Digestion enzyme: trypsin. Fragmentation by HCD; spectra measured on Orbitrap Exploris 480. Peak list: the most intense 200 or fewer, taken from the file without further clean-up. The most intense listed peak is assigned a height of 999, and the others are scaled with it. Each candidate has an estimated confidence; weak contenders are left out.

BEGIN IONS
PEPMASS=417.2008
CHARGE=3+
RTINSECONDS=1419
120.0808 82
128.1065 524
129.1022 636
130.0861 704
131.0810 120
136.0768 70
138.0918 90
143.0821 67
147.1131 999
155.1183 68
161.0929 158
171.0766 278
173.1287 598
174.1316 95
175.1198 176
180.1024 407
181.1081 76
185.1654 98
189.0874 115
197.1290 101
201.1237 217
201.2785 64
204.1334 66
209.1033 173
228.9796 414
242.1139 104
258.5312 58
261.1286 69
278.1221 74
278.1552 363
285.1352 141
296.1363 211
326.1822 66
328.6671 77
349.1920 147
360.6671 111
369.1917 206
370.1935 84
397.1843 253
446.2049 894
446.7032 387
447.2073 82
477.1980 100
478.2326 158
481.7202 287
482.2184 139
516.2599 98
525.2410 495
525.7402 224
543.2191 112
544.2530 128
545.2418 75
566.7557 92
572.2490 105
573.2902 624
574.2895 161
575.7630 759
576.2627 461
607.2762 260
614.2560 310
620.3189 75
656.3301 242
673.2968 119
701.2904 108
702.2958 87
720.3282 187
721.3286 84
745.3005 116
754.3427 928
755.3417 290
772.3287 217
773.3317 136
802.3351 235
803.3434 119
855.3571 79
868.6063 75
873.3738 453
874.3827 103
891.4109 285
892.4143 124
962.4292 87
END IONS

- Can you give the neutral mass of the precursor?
  Mass (neutral) 1248.581 Da, computed as (m/z − 1.00728) × 3.

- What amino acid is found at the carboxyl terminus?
  The residue is lysine (K).

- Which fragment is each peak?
  imm F 120.0808 | y1-H2O 129.1022 | y1-NH3 130.0861 | y1 147.1131 | int(TS-CO) 161.0929 | int(TS-H2O) 171.0766 | a2 173.1287 | a2 13C 174.1316 | int(AH-CO) 181.1081 | int(TS) 189.0874 | b2 201.1237 | int(AH) 209.1033 | y2-NH3 261.1286 | y2 278.1552 | int(HF) 285.1352 | int(SAH) 296.1363 | y3 349.1920 | int(TSAH) 397.1843 | y7^2 446.2049 | y7^2 13C 446.7032 | y7^2 13C2 447.2073 | int(FEEA) 477.1980 | y4 478.2326 | y8^2 481.7202 | y8^2 13C 482.2184 | y9^2 525.2410 | y9^2 13C 525.7402 | int(HFEE) 543.2191 | y10-H2O^2 566.7557 | y10^2 575.7630 | y10^2 13C 576.2627 | y5 607.2762 | y6 754.3427 | y6 13C 755.3417 | y7 891.4109 | y7 13C 892.4143 | y8 962.4292

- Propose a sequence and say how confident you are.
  {"VTSAHFEEAMK": "almost certain"}

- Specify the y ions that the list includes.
  y1, y2, y3, y4, y5, y6, y7, y8, y9 and y10.

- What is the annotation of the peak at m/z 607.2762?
  m/z 607.2762 is y5: the last 5 residues (EEAMK), charge 1+.

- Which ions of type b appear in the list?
  b2.